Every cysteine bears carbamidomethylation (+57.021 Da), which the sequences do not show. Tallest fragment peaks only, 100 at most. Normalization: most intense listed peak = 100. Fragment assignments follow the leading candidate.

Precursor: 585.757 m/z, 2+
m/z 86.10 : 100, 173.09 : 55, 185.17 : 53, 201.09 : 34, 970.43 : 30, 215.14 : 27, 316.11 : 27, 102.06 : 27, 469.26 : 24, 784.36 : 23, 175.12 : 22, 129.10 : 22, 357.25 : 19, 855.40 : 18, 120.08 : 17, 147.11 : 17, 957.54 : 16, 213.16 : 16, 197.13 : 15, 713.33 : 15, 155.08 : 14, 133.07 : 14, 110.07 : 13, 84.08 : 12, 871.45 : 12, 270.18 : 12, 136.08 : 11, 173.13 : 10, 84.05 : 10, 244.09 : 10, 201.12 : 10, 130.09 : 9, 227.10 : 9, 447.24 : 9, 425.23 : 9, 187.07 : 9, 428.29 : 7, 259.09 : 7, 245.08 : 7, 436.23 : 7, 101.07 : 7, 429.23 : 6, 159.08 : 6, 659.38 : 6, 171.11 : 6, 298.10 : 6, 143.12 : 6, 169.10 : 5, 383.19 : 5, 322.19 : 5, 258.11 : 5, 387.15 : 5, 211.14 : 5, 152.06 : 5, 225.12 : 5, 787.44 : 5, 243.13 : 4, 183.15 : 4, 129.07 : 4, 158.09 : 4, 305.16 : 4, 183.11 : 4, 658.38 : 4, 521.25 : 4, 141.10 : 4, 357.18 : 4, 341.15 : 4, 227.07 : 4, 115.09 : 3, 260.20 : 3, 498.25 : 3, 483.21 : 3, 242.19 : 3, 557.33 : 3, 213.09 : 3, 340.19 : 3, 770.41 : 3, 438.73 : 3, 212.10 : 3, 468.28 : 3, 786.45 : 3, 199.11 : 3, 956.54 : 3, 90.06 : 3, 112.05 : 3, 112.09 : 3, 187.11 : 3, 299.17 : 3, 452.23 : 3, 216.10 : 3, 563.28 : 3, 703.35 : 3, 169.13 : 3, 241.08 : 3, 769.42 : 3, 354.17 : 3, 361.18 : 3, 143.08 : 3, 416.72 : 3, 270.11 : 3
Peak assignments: 175.12 is y(1)+; 322.19 is y(2)+; 469.26 is y(3)+; 713.33 is y(5)+; 784.36 is y(6)+; 855.40 is y(7)+; 970.43 is y(8)+; 201.09 is b(2)+; 316.11 is b(3)+; 387.15 is b(4)+; 158.09 is y(1)-NH3+; 305.16 is y(2)-NH3+; 452.23 is y(3)-NH3+; 298.10 is b(3)-H2O+; 173.09 is a(2)+; 258.11 is int(DAA); 84.05 is Imm-E-H2O; 102.06 is Imm-E; 112.09 is Imm-R-NH3; 120.08 is Imm-F
ID: AEDAAEDFFR - very strong
Elemental formula: C51H71N13O19; Theoretical neutral mass: 1169.4989 Da; Explained intensity: 33%; Cleavages seen: 7 of 9; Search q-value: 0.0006; Protein's organism: Caenorhabditis elegans; Residues whose order the peaks leave open: A1-E2, E6-D7

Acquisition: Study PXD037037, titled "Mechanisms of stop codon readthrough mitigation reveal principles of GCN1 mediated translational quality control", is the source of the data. Species in the dataset: Caenorhabditis elegans and Homo sapiens. Digestion protease: trypsin. Instrument: Q Exactive HF; fragmentation: HCD.